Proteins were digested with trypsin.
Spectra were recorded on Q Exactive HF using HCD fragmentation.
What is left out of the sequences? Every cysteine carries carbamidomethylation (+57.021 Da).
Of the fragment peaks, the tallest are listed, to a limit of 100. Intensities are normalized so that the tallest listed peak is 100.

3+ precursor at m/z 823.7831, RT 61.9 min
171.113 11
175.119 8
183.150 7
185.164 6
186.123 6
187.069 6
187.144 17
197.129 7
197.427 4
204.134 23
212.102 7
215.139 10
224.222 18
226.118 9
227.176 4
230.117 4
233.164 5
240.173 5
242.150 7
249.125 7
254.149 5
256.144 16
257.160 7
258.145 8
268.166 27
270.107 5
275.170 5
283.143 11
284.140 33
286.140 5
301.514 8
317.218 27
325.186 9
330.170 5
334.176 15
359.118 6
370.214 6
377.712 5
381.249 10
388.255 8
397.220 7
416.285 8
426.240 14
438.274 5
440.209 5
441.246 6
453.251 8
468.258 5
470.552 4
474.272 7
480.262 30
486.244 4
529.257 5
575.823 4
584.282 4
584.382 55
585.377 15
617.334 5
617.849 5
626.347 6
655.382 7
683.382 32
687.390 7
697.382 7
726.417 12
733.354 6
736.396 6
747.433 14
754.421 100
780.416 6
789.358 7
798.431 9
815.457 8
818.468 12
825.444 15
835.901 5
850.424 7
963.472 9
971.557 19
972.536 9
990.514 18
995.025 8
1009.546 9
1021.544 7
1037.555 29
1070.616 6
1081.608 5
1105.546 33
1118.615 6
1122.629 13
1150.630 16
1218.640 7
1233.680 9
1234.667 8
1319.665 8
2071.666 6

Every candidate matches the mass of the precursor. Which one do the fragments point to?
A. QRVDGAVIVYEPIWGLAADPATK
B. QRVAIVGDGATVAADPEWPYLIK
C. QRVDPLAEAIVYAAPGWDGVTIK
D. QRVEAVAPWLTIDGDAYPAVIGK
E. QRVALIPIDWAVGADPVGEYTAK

QRVEAVAPWLTIDGDAYPAVIGK, candidate D.

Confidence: probable, 90%
Matched peaks:
171.11 → int AV
186.12 → y(2)-H2O
187.07 → int DA
187.14 → int LT-CO
197.13 → int LT-H2O
204.13 → y(2)
215.14 → int LT
242.15 → int AVA
256.14 → int PW-CO
268.17 → int VAP
284.14 → int PW
286.14 → int IDG
317.22 → y(3)
359.12 → int DGDA
377.71 → b(7)++
381.25 → int PAVI
397.22 → int PWL
416.29 → y(4)
426.24 → b(8)++
438.27 → int PAVIG
468.26 → int APWL
575.82 → b(10)++
584.38 → y(6)
617.33 → b(11)-H2O++
626.35 → b(11)++
683.38 → b(6)
736.40 → b(7)-H2O
747.43 → y(7)
754.42 → b(7)
818.47 → y(8)
990.51 → y(10)
1037.56 → b(9)
1105.55 → y(11)
1150.63 → b(10)
1218.64 → y(12)
1233.68 → b(11)-H2O
1234.67 → b(11)-NH3
1319.67 → y(13)